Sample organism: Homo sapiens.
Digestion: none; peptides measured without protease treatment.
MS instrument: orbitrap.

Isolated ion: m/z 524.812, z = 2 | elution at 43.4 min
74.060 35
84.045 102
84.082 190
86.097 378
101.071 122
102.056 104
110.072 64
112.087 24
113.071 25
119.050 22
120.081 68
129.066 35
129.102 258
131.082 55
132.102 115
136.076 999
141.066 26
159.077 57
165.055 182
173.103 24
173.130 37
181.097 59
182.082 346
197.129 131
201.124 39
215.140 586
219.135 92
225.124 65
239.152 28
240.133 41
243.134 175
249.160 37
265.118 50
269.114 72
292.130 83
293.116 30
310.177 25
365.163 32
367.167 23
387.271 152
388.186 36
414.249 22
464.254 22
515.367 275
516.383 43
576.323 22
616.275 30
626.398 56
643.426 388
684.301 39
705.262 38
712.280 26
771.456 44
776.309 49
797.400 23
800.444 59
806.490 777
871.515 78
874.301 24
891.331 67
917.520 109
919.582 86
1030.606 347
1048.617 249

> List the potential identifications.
{"ELYQKRVL": "confident, 99%"}

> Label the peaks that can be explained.
y1 at 132.102 | y3 at 387.271 | y4 at 515.367 | y5 at 643.426 | y6 at 806.490 | y7 at 919.582 | b2 at 243.134 | b7 at 917.520 | y5-NH3 at 626.398 | b2-H2O at 225.124 | b3-H2O at 388.186 | b6-H2O at 800.444 | a1 at 102.056 | a2 at 215.140 | precursor at 1048.617 | internal-YQ at 292.130 | internal-YQKR at 576.323 | immonium E-H2O at 84.045 | immonium K-NH3 at 84.082 | immonium L/I at 86.097 | immonium Q at 101.071 | immonium R-NH3 at 112.087 | immonium Y at 136.076

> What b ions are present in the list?
b2 and b7.